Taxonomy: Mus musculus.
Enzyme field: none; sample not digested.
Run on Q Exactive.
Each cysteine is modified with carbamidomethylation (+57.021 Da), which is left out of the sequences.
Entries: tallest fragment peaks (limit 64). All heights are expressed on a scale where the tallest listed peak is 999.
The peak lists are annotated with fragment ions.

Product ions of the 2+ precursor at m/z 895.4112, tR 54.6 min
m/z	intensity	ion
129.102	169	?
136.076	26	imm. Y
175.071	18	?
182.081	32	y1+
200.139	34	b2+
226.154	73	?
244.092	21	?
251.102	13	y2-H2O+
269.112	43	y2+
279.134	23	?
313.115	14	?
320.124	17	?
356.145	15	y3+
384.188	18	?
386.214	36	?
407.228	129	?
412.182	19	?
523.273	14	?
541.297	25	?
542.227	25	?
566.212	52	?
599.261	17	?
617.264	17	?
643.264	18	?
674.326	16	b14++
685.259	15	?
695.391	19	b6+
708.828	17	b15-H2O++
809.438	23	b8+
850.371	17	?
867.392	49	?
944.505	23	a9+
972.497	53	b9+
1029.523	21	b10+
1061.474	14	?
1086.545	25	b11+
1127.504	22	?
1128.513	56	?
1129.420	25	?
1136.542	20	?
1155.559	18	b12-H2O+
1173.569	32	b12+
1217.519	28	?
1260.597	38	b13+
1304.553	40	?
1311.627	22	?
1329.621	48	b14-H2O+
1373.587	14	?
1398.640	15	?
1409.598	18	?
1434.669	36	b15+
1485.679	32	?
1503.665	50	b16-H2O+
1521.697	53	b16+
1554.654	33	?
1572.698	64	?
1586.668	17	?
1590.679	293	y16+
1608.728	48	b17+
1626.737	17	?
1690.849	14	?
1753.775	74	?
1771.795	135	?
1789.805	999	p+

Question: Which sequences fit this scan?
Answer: AKPRNQGGYGGSSSSSSY - secure

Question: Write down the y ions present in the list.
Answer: y1, y2, y3 and y16.

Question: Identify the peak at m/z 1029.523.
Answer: The ion observed at m/z 1029.523 is b10+. It represents the first 10 residues (AKPRNQGGYG), charge 1+.

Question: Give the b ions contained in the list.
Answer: b2, b6, b8, b9, b10, b11, b12, b13, b14, b15, b16 and b17.